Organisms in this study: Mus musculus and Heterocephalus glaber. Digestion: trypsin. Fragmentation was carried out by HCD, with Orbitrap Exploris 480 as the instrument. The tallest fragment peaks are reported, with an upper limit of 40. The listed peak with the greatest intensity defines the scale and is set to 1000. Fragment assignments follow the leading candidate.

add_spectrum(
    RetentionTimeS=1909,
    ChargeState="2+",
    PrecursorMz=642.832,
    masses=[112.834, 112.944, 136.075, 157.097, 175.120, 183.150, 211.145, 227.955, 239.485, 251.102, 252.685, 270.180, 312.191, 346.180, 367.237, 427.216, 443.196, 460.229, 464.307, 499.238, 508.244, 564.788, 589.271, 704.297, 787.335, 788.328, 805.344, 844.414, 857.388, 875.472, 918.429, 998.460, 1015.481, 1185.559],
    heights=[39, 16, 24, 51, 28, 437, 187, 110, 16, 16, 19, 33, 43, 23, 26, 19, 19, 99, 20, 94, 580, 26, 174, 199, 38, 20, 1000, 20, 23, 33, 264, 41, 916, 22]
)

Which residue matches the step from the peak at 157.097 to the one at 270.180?
The two peaks differ by 113.083; this matches leucine or isoleucine (L/I), residue mass 113.084.

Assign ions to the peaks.
| m/z | ion |
|---|---|
| 175.120 | y_1 +R |
| 346.180 | y_3 +GN |
| 460.229 | y_4 +N |
| 589.271 | y_5 +E |
| 704.297 | y_6 +D |
| 805.344 | y_7 +T |
| 918.429 | y_8 +I |
| 1015.481 | y_9 +P |
| 508.244 | y_9++ |
| 564.788 | y_10++ +I |
| 157.097 | b_2 +VG |
| 270.180 | b_3 +I |
| 367.237 | b_4 +P |
| 443.196 | y_4-NH3 |
| 787.335 | y_7-H2O |
| 788.328 | y_7-NH3 |
| 998.460 | y_9-NH3 |
| 499.238 | y_9-H2O++ |
| 183.150 | internal-IP-CO |
| 211.145 | internal-IP |
| 312.191 | internal-PIT |
| 427.216 | internal-PITD |

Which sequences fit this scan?
VGIPITDENGNR (99%)

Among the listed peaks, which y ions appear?
y1, y3, y4, y5, y6, y7, y8, y9 and y10.

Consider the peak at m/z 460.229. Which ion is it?
The peak at m/z 460.229 belongs to y_4, i.e. the last 4 residues (NGNR), charge 1+.

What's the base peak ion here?
m/z: 805.344 | Ion: y_7 | Description: the last 7 residues (TDENGNR), charge 1+

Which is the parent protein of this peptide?
Sidoreflexin (Sfxn1, G5BPY0, Heterocephalus glaber), residues 203 to 214.